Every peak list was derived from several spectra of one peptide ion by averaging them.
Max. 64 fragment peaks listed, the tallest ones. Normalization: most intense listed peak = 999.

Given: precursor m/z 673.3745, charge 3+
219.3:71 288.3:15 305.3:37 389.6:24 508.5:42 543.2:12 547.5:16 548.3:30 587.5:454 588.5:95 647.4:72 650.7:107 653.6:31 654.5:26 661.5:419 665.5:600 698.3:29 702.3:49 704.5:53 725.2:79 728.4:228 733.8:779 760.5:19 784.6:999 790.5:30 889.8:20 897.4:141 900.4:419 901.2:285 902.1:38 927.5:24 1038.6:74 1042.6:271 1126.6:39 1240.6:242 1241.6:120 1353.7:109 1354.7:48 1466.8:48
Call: [iTRAQ8plex]-FC[Carbamidomethyl]SPELSDIITK[iTRAQ8plex], 90%
Molecular formula: C76[13C]14H148N20[15N]2O27S; Intensity explained: 53%; Cleavages seen: 5 of 11; Protein's organism: Arabidopsis thaliana; Order not shown by the fragments: F1-L6, S7-D8
Peak annotations:
647.4	y3-H2O
665.5	y3
733.8	b10++
760.5	y4-H2O
784.6	b11++
897.4	a5
1038.6	b6
1240.6	b8
1241.6	b8 isotope
1353.7	b9
1354.7	b9 isotope
1466.8	b10

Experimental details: Biological source: Arabidopsis thaliana. Ions fragmented via CID. Fragments were measured at unit resolution, so match them within 0.5 m/z.